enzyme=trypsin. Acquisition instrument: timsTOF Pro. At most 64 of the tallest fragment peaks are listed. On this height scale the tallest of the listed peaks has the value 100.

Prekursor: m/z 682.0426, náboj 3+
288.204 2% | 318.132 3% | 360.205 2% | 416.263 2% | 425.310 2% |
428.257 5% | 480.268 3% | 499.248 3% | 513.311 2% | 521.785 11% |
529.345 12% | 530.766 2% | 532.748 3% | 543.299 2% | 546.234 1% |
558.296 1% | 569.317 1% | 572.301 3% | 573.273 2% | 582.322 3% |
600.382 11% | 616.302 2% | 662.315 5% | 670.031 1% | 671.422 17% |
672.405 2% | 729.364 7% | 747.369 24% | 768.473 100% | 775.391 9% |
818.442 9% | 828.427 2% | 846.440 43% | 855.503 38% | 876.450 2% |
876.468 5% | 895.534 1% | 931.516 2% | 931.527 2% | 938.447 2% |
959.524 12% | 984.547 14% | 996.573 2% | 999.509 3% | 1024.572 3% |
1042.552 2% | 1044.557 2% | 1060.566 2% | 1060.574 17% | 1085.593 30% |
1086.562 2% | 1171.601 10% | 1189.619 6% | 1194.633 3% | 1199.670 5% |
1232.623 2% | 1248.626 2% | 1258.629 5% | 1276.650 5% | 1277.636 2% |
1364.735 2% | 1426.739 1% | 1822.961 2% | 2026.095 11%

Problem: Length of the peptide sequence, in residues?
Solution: It has 19 residues.

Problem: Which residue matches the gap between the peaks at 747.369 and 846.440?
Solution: Spacing 99.071 -> valine (V), residue mass 99.068.

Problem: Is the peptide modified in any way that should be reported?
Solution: Yes, specifically oxidation on M7.

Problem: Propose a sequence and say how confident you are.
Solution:
1. ALKEASM[Oxidation]VITESPAALQLR (prob. 99%)

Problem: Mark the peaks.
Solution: {"288.20": "y2", "416.26": "y3", "529.35": "y4", "600.38": "y5", "671.42": "y6", "768.47": "y7", "855.50": "y8", "428.26": "y8²⁺", "984.55": "y9", "1085.59": "y10", "543.30": "y10²⁺", "513.31": "b5", "747.37": "b7", "846.44": "b8", "959.52": "b9", "480.27": "b9²⁺", "1060.57": "b10", "1189.62": "b11", "1276.65": "b12", "582.32": "b6-H2O", "729.36": "b7-H2O", "828.43": "b8-H2O", "996.57": "b10-CH4SO", "1042.55": "b10-H2O", "521.79": "b10-H2O²⁺", "1171.60": "b11-H2O", "1258.63": "b12-H2O", "1426.74": "b14-H2O", "818.44": "a8", "931.53": "a9", "318.13": "TES internal"}

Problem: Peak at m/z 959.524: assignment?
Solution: m/z 959.524: b9, the first 9 residues (ALKEASMVI), charge 1+.

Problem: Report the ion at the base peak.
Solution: That's y7 at m/z 768.473, in other words the last 7 residues (PAALQLR), charge 1+.

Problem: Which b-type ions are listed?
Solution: b5, b7, b8, b9, b10, b11 and b12.

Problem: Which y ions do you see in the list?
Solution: y2, y3, y4, y5, y6, y7, y8, y9 and y10.